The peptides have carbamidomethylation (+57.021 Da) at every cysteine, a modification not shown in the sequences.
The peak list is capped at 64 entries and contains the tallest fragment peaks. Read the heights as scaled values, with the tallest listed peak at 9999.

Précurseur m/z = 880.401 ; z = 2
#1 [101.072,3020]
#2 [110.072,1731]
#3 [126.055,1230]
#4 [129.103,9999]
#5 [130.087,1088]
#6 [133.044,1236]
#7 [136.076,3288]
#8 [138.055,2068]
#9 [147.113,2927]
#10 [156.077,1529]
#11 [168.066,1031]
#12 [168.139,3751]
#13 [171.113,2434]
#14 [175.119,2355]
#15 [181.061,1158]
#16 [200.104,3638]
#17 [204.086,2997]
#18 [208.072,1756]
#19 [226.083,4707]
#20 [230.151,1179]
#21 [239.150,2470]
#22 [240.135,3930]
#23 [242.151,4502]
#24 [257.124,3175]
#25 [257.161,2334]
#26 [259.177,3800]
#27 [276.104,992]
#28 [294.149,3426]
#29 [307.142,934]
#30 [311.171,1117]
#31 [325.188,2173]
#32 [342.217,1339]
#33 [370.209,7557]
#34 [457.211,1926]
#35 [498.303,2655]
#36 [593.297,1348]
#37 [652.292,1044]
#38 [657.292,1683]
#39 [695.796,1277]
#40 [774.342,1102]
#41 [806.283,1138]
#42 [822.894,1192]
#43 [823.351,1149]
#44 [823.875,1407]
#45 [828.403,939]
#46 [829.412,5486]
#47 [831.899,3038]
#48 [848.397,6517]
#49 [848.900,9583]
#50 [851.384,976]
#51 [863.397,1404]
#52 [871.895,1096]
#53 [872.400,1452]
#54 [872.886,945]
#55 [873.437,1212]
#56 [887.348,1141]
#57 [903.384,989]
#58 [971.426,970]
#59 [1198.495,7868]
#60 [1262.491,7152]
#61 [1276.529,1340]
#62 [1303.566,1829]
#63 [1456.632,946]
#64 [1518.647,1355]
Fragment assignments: 147.113: y1 +K | 294.149: y2 +M(+15.99) | 457.211: y3 +Y | 657.292: y5 +AE | 887.348: y7 +DD | 1262.491: y10 +PYD | 695.796: y11++ +K | 1518.647: y12 +Q | 171.113: b2 +IG | 242.151: b3 +A | 370.209: b4 +Q | 498.303: b5 +K | 873.437: b8 +PYD | 652.292: b12++ | 129.103: y1-H2O | 130.087: y1-NH3 | 230.151: y2-CH4SO | 593.297: y5-CH4SO | 823.351: y7-CH4SO | 1198.495: y10-CH4SO | 342.217: a4 | 848.397: precursor-CH4SO++ | 257.124: internal GAQ | 101.072: immonium Q | 136.076: immonium Y | 848.900: precursor-CH4SO++ isotope
First choice: IGAQKPYDDDAEYM(+15.99)K
Probability correct: 99%
Other candidates: none in contention
Modifications: oxidation on M14 | Elemental formula: C76H114N18O28S | Monoisotopic mass: 1758.7771 Da | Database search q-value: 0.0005 | Protein's organism: Homo sapiens | Measured neutral mass: 1758.787 Da | Cleavage: one end was not made by the enzyme

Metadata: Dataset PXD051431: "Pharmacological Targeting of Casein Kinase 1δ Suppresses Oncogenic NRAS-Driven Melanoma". The sample originates from Homo sapiens. Sample details: strain: SK-MEL-103; material: cells; treatment: bait: FLAG-S-NRAS Q61R; extract: tandem affinity purification (anti-FLAG then S-protein). The proteins underwent trypsin digestion. Mass spectrometer: Q Exactive. Fragmentation method: HCD.